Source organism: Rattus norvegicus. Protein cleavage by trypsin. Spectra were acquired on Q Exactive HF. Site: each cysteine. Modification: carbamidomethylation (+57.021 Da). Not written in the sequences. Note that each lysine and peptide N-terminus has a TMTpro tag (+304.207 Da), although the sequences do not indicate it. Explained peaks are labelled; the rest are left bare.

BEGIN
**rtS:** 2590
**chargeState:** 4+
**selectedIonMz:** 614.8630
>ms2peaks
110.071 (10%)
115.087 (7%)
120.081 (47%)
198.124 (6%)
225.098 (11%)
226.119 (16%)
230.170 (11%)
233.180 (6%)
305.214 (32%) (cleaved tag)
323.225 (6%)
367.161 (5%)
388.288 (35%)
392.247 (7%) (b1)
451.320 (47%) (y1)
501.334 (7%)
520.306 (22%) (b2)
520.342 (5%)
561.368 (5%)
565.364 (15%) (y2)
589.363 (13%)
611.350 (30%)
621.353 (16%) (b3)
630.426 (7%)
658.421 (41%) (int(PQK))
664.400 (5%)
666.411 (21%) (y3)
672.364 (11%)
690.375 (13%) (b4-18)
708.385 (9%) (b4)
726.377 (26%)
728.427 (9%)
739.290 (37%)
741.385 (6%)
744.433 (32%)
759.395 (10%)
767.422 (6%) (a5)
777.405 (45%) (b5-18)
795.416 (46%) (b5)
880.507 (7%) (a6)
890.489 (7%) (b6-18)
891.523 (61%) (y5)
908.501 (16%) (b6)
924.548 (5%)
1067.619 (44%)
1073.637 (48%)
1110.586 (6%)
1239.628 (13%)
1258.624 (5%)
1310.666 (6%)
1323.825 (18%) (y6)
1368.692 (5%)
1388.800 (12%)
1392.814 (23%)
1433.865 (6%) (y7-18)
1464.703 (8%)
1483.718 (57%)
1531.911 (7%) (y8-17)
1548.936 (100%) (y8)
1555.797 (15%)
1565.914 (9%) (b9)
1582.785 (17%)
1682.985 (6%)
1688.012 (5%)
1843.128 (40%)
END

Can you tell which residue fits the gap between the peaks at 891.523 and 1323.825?
The difference is 432.302, which corresponds to lysine (K) with a TMTpro tag, residue mass 432.302.

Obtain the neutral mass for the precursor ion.
That works out to 2455.423 Da: (m/z − 1.00728) × 4.

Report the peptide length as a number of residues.
14 residues.

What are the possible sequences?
{"SQTSSIPQKPQTNK": "99%"}

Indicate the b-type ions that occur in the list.
b1, b2, b3, b4, b5, b6 and b9.

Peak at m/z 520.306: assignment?
Assignment for m/z 520.306: b2, i.e. the first 2 residues (SQ), charge 1+.